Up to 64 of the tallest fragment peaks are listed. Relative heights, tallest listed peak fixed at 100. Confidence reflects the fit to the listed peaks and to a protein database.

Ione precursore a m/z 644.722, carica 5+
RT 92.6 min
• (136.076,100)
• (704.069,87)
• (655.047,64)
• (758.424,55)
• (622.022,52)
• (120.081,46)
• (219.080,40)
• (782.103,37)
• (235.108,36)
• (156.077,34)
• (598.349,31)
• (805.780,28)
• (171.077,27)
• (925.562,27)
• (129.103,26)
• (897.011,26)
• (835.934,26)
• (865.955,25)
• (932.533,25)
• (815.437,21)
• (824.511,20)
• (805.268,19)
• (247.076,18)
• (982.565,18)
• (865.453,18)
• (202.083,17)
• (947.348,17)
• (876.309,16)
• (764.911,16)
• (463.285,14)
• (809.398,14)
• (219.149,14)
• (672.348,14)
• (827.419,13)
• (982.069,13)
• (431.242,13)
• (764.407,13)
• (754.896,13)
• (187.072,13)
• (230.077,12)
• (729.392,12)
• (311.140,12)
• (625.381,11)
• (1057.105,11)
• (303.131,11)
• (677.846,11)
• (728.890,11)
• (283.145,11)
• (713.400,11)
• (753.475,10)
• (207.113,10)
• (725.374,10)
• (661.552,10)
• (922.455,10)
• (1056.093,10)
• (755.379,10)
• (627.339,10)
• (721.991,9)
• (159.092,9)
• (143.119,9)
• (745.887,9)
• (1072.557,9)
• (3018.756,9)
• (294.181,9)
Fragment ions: 156.077 y1+, 625.381 y5+, 753.475 y6+, 824.511 y7+, 925.562 y8+, 463.285 y8++, 897.011 y17++, 598.349 y17+++, 932.533 y18++, 622.022 y18+++, 982.069 y19++, 655.047 y19+++, 704.069 y20+++, 758.424 y21+++, 782.103 y22+++, 805.780 y23+++, 247.076 b2+, 805.268 b8+, 876.309 b9+, 947.348 b10+, 219.080 a2+, 187.072 internal-GE, 202.083 internal-SN, 207.113 internal-AY-CO, 230.077 internal-DGG, 235.108 internal-AY, 283.145 internal-YF-CO, 311.140 internal-YF, 120.081 Imm-F, 136.076 Imm-Y, 982.565 y19++ M+1
What it could be:
  DMDGGEEAAAYFVAPTRGASNALTAKLRTVH - 90%
Modified residues: none | Formula: C138H219N41O46S | Monoisotopic mass: 3218.5779 Da | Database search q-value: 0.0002 | Protein: Coatomer subunit alpha (LOC113495443, A0A7E5VNQ1) | Organism: Trichoplusia ni

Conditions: Sample source (organism): Trichoplusia ni. Recorded for this sample: strain: High Five cells; material: purified recombinant human UBR4/KCMF1/CALM1 complex with copurified insect proteins; extract: HisTrap affinity and size-exclusion purification. For digestion, Asp-N was used. Acquisition: HCD on Orbitrap Exploris 480.